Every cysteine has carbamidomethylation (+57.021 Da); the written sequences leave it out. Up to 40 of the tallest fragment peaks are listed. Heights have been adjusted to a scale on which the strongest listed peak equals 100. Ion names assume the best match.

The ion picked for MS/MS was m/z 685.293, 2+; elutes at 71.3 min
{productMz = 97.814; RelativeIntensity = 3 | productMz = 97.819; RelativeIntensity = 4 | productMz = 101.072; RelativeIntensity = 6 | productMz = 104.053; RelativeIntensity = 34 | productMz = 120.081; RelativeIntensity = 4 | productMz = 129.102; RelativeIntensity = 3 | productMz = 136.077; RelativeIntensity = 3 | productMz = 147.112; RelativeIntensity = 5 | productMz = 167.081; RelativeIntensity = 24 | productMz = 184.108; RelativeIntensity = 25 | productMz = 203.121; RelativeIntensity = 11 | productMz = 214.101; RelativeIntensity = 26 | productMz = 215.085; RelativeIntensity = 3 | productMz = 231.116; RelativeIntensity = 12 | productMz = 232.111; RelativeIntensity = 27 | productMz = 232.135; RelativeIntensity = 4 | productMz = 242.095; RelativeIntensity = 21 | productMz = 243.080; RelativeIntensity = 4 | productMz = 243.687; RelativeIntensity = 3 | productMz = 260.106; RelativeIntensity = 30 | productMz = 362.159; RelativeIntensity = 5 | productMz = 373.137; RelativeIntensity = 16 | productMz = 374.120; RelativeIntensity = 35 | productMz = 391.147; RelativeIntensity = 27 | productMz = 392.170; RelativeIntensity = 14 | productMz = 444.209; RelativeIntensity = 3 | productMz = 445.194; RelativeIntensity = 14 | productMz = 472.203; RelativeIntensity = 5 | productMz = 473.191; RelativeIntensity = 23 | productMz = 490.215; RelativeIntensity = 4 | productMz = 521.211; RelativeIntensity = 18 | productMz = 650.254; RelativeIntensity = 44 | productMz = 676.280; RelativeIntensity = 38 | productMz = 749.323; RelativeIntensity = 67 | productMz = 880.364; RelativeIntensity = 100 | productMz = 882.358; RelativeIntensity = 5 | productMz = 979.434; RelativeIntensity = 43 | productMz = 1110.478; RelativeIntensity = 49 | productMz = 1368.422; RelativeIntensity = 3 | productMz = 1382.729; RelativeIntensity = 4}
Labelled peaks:
ion	m/z
y3 +CGR	392.170
y4 +E	521.211
y5 +E	650.254
y6 +V	749.323
y7 +M	880.364
y8 +V	979.434
y9 +M	1110.478
b2 +QM	260.106
b3 +M	391.147
b4 +V	490.215
b2-H2O	242.095
b2-NH3	243.080
b3-H2O	373.137
b3-NH3	374.120
b4-H2O	472.203
b4-NH3	473.191
a1	101.072
a2	232.111
precursor-H2O²⁺	676.280
int. MV-CO	203.121
int. MV	231.116
int. MMV	362.159
M immonium	104.053
Putative IDs:
- QMMVMVEECGR	99%
Calculated mass: 1368.5658 Da
Share of listed intensity explained: 82%
Backbone bonds with an ion: 7 of 10
Source protein: LHFPL tetraspan subfamily member 6 protein (Lhfpl6, Q8BM86)
Residues: 60-70
Measured neutral mass: 1368.571 Da
Order not shown by the fragments: Q1-M2, C9-R11

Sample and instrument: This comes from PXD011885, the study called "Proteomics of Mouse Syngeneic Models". The sample was sourced from Mus musculus. Ten commonly used mouse syngeneic tumor models were characterised by proteomics, alongside genomics and transcriptomics, to compare them with human tumors for immuno-oncology model selection. Cells grown in vitro and tumors grown in immunocompetent strain-matched mice were split into membrane-enriched and soluble fractions. These runs are membrane fractions, one per model. Lysis in 100 mM sodium carbonate; 20,000 g pellet as membrane fraction solubilised in RIPA; FASP digestion with trypsin/LysC; nano-LC C18 EASY-Spray column on Q Exactive, label-free (LFQ). Experimental condition: strain: LLCsr; tumor type: lung cancer; extract: membrane-enriched fraction. The peptides result from digestion with trypsin. MS/MS on Q Exactive, fragmentation by HCD.